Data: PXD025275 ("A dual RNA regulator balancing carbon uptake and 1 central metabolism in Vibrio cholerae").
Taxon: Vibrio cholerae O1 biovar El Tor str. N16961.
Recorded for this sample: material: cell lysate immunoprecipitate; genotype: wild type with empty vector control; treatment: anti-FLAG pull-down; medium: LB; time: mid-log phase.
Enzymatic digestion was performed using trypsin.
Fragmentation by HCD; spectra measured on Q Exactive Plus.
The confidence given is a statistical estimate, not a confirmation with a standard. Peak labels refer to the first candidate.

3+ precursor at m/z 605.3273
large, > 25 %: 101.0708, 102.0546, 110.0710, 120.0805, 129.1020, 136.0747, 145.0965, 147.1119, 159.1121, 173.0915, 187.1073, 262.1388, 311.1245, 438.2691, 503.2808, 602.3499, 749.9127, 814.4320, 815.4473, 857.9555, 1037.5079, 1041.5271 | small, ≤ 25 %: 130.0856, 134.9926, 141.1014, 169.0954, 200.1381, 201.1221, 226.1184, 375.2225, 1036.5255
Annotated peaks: 147.1119 y(1), 262.1388 y(2), 375.2225 y(3), 503.2808 y(5), 602.3499 y(6), 749.9127 y(15) 2+, 814.4320 y(16) 2+, 857.9555 y(17) 2+, 187.1073 b(2), 129.1020 y(1)-H2O, 130.0856 y(1)-NH3, 169.0954 b(2)-H2O, 159.1121 a(2), 102.0546 immonium E
ID: VSEAAVRVDGEVVGAIDK
How sure: fairly confident, 90%
Modifications: none